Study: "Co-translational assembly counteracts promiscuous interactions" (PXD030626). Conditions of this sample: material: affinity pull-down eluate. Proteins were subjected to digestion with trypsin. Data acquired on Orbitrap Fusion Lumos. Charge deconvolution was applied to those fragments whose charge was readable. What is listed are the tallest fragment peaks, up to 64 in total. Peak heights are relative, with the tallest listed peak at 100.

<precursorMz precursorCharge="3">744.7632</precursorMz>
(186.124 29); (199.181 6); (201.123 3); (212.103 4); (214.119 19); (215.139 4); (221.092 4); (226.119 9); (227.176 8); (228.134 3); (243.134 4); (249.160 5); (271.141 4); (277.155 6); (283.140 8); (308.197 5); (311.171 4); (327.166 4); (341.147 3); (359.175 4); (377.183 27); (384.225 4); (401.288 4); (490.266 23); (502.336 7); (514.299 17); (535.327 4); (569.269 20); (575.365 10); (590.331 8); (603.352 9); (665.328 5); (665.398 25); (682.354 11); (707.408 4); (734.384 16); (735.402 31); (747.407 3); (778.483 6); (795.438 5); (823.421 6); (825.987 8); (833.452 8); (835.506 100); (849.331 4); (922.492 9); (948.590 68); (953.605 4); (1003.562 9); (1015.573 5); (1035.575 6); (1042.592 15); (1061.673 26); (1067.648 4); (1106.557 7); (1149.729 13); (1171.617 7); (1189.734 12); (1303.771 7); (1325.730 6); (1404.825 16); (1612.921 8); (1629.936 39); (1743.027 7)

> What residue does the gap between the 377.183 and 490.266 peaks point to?
A gap of 113.083 fits leucine or isoleucine (L/I), residue mass 113.084.

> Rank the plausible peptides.
NVYLLPQTNQLLGLYTIIR
Chance of being right: 0.99

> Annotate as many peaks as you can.
y3	401.288
y4	502.336
y5	665.398
y6	778.483
y7	835.506
y8	948.590
y9	1061.673
y10	1189.734
y11	1303.771
y12	1404.825
y14	1629.936
y15	1743.027
b2	214.119
b3	377.183
b4	490.266
b5	603.352
b10	1171.617
y14-NH3	1612.921
b3-H2O	359.175
a2	186.124
LL-CO internal	199.181
TI internal	215.139
PQ internal	226.119
LL internal	227.176
YL-CO internal	249.160
YL internal	277.155
PQT internal	327.166
PQTNQ internal	569.269
PQTNQL internal	682.354

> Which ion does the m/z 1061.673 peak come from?
Identity of m/z 1061.673: y9 - the last 9 residues (LLGLYTIIR), charge 1+.

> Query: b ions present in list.
b2, b3, b4, b5 and b10.

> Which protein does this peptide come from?
Uracil phosphoribosyltransferase (FUR1, P18562), residues 8 to 26.